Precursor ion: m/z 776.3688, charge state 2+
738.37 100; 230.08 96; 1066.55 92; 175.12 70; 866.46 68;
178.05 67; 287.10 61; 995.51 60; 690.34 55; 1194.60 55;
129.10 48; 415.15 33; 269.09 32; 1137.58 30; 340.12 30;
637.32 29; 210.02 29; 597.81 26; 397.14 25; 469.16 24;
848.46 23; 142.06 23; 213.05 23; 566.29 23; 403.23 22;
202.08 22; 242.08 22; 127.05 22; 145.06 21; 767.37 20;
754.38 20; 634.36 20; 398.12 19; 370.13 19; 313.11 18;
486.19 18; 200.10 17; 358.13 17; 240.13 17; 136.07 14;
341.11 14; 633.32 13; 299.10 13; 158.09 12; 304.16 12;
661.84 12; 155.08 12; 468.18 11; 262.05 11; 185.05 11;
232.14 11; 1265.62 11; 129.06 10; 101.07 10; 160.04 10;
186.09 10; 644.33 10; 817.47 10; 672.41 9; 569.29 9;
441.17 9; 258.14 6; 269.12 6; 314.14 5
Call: D[+57.0215]GGAGAAEKTAYVER
Estimated confidence: 0.45
Other candidates: [+57.0215]-DGGAGAAEKTAYVER (0.45)
Protein: Small ribosomal subunit protein uS5 (rpsE, P46790) | Organism: Streptomyces coelicolor | Observed mass: 1550.723 Da
Fragment annotation, assuming the first: int. GA-CO at 101.07, int. GA at 129.06, imm. Y at 136.07, a1 at 145.06, y1-NH3 at 158.09, y1 at 175.12, int. GGA at 186.09, int. AGA at 200.10, a2 at 202.08, b2 at 230.08, int. EK-H2O at 240.13, int. EK at 258.14, b3-H2O at 269.09, b3 at 287.10, y2 at 304.16, b4-H2O at 340.12, b4 at 358.13, b5-H2O at 397.14, y3 at 403.23, b5 at 415.15, b6-H2O at 468.18, b6 at 486.19, y4 at 566.29, y10++ at 569.29, y11++ at 597.81, y12++ at 633.32, y5 at 637.32, y13++ at 661.84, y14++ at 690.34, y6 at 738.37, precursor-H2O++ at 767.37, y7-H2O at 848.46, y7 at 866.46, y8 at 995.51, y9 at 1066.55, y10 at 1137.58, y11 at 1194.60, y12 at 1265.62

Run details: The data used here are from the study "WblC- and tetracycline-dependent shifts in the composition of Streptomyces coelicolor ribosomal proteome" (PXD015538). Source organism: Streptomyces coelicolor A3(2). Experimental condition: strain: A3(2); material: 70S ribosome fraction; genotype: wild type; treatment: untreated. Enzyme: trypsin. Spectra were recorded on Q Exactive using HCD fragmentation.